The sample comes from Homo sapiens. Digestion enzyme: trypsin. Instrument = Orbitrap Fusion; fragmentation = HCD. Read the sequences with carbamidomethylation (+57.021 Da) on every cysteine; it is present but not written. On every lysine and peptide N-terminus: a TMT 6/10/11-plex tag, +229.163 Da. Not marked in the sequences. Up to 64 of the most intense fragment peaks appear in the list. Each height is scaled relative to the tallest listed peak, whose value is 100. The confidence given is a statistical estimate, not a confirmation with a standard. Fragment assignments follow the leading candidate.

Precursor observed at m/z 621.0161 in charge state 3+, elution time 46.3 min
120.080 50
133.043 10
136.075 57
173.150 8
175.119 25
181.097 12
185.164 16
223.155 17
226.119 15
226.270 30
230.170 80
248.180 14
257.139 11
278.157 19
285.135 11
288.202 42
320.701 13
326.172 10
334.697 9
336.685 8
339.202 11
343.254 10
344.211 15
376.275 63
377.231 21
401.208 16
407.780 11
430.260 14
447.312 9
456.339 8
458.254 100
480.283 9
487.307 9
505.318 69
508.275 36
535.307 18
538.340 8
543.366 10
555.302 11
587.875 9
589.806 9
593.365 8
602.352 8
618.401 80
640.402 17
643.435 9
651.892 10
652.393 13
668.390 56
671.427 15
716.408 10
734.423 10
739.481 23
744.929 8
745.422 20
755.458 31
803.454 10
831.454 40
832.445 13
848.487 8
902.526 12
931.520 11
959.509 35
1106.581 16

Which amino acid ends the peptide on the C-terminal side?
Residue: lysine (K).

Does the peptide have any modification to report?
No, nothing to report.

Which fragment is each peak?
376.275 (y1) | 505.318 (y2) | 618.401 (y3) | 755.458 (y4) | 902.526 (y5) | 344.211 (b1) | 458.254 (b2) | 555.302 (b3) | 668.390 (b4) | 831.454 (b5) | 959.509 (b6) | 1106.581 (b7) | 487.307 (y2-H2O) | 430.260 (a2) | 803.454 (a5) | 931.520 (a6) | 257.139 (int FH-CO) | 285.135 (int FH) | 120.080 (F immonium) | 136.075 (Y immonium) | 230.170 (whole tag)

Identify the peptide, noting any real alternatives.
NNPIYQFHIEK
Certainty: 0.99